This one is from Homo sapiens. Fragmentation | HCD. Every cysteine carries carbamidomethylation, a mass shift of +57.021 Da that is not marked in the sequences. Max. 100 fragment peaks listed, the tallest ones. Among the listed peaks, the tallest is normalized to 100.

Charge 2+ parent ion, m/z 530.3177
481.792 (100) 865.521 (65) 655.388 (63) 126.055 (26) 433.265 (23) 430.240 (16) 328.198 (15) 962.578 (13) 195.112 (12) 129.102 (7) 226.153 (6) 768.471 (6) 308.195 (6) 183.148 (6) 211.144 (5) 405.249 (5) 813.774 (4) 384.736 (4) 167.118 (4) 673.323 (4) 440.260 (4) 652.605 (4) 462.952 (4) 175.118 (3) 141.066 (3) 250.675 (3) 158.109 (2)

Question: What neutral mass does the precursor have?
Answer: Taking the proton mass 1.00728 off the m/z and then multiplying by 2 gives 1058.621 Da.

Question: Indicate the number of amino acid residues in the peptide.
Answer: It contains 10 residues.

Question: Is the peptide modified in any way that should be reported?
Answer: Nope.

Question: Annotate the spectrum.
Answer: 167.118 [a2+], 175.118 [y1+], 183.148 [int. PL-CO], 195.112 [b2+], 211.144 [int. PL], 226.153 [int. PK], 308.195 [int. PPL], 328.198 [y6++], 384.736 [y7++], 405.249 [b4+], 430.240 [y4+], 433.265 [y8++], 481.792 [y9++], 655.388 [y6+], 768.471 [y7+], 865.521 [y8+], 962.578 [y9+]

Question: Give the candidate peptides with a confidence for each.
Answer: {"PPPLPKPASR": "99%"}

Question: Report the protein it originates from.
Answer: Phospholipase A and acyltransferase 5 (PLAAT5, Q96KN8), residues 19 to 28.